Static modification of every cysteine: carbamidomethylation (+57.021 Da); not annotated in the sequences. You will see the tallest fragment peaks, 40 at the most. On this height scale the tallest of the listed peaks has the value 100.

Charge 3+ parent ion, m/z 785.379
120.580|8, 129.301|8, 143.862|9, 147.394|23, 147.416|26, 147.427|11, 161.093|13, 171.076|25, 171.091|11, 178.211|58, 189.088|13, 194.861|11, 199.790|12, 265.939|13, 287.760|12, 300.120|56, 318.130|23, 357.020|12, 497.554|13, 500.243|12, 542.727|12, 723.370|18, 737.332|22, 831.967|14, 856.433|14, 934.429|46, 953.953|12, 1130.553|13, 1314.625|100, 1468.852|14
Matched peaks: 934.429 y(8) | 1130.553 y(10) | 1314.625 y(12) | 189.088 b(2) | 318.130 b(3) | 953.953 y(17)-NH3²⁺ | 171.076 b(2)-H2O | 300.120 b(3)-H2O | 161.093 a(2)
Candidate peptides:
1. STEIQSEHKPSPVTENNQSNK (prob. 90%)
Modified residues: none
Formula: C96H156N30O39
Theoretical neutral mass: 2353.1146 Da
Matched intensity: 48%
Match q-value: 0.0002
Source protein: Zinc finger CCHC domain-containing protein 9-like (LOC113507649, A0A7E5X0Y8)
Observed mass: 2353.115 Da
Order not fixed by the main ion series: S1-T2, I4-K9, P10-S11, P12-V13, T14-K21

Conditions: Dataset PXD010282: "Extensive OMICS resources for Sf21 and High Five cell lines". Species in the dataset: Spodoptera frugiperda and Trichoplusia ni. Recorded for this sample: strain: High Five; material: cells; extract: tryptic peptides, high pH reversed-phase prefractionated; method: MaxQuant Andromeda peak list, HCD FTMS. Proteins were digested with trypsin. The software merged each recognised isotope cluster into one peak at charge 1.